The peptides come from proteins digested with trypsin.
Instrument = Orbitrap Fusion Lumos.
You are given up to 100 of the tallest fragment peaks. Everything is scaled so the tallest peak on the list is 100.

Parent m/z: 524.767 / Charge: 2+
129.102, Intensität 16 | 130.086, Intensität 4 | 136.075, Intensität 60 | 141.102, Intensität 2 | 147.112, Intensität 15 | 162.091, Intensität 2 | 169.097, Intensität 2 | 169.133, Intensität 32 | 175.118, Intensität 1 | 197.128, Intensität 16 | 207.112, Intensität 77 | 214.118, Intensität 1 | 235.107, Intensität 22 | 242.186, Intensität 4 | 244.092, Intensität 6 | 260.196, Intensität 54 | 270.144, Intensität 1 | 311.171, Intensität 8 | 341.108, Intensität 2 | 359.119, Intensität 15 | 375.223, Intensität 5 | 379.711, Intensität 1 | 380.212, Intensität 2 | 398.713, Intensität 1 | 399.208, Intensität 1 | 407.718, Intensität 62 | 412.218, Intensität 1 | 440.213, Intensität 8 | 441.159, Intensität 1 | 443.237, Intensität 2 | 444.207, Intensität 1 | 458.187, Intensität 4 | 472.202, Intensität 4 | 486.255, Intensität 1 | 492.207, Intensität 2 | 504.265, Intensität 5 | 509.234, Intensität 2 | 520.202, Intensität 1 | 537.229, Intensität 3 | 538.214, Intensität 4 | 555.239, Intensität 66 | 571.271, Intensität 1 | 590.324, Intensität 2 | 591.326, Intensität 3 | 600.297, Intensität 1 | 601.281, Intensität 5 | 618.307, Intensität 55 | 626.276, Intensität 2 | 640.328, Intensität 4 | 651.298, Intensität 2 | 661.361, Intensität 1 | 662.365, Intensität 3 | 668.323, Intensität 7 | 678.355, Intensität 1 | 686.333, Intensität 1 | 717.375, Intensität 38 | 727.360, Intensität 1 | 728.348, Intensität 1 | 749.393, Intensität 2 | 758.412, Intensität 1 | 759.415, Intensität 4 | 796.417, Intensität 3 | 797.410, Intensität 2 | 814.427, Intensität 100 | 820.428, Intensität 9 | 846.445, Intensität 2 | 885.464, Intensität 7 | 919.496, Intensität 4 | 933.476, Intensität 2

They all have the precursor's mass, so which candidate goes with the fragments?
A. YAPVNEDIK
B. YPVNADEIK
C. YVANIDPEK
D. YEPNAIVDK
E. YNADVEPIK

Choose A, YAPVNEDIK. Matches among the b and y ions: 11 for A, 5 for B, 3 for C, 3 for D and 4 for E.

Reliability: firm
Fragment matches: y1-H2O (129.102), y1-NH3 (130.086), imm Y (136.075), internal-AP-CO (141.102), y1 (147.112), internal-AP (169.097), internal-PV-CO (169.133), internal-PV (197.128), a2 (207.112), internal-VN (214.118), b2 (235.107), y2-H2O (242.186), internal-NE (244.092), y2 (260.196), internal-PVN (311.171), internal-NED-H2O (341.108), internal-NED (359.119), y3 (375.223), y7-H2O^2 (398.713), y7-NH3^2 (399.208), y7^2 (407.718), internal-PVNE (440.213), y8^2 (443.237), internal-VNED (458.187), internal-NEDI (472.202), y4-H2O (486.255), y4 (504.265), internal-PVNED (555.239), y5-H2O (600.297), y5-NH3 (601.281), y5 (618.307), internal-PVNEDI (668.323), y6 (717.375), y7-H2O (796.417), y7 (814.427), y8 (885.464)
Apparently also in the isolation window: KVAAFLQDR (2+, m/z 524.30): y1 (175.118), y5 (678.355), y6 (749.393), y7 (820.428), y8 (919.496)